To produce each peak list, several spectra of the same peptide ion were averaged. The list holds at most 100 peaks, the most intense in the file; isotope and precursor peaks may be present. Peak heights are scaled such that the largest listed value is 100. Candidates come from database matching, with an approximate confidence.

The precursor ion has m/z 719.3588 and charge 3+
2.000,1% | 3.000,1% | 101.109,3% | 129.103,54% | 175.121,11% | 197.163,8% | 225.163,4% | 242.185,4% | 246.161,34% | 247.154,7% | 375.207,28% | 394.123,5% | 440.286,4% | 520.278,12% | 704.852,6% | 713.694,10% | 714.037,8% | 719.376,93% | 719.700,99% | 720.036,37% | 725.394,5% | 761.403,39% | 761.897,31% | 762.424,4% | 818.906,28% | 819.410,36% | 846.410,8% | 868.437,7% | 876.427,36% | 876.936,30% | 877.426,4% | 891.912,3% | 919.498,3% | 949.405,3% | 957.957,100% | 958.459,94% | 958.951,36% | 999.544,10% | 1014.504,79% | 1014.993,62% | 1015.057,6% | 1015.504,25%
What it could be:
  KLYDDLTTGFRNLEDEAR (confidence 0.99)
Theoretical neutral mass: 2155.0546 Da; Bonds covered: 10 of 17; Protein: V-type proton ATPase catalytic subunit A (P49087); Location: 544-561; Order not fixed by the main ion series: T7-R11, N12-D15
Peak annotations: [(101.109, "a1"), (175.121, "y1"), (225.163, "b2-NH3"), (242.185, "b2"), (246.161, "y2"), (375.207, "y3"), (520.278, "b4"), (704.852, "y12^2"), (713.694, "parent-NH3^3"), (714.037, "parent-NH3^3 iso1"), (719.376, "parent^3"), (719.700, "parent^3 iso1"), (720.036, "parent^3 iso2"), (761.403, "y13^2"), (761.897, "y13^2 iso1"), (818.906, "y14^2"), (819.410, "y14^2 iso1"), (846.410, "y7"), (876.427, "y15^2"), (876.936, "y15^2 iso1"), (877.426, "y15^2 iso2"), (957.957, "y16^2"), (958.459, "y16^2 iso1"), (958.951, "y16^2 iso2"), (1014.504, "y17^2"), (1014.993, "y17^2 iso1"), (1015.504, "y17^2 iso2")]

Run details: Organism(s): Zea mays. The fragmentation method was CID.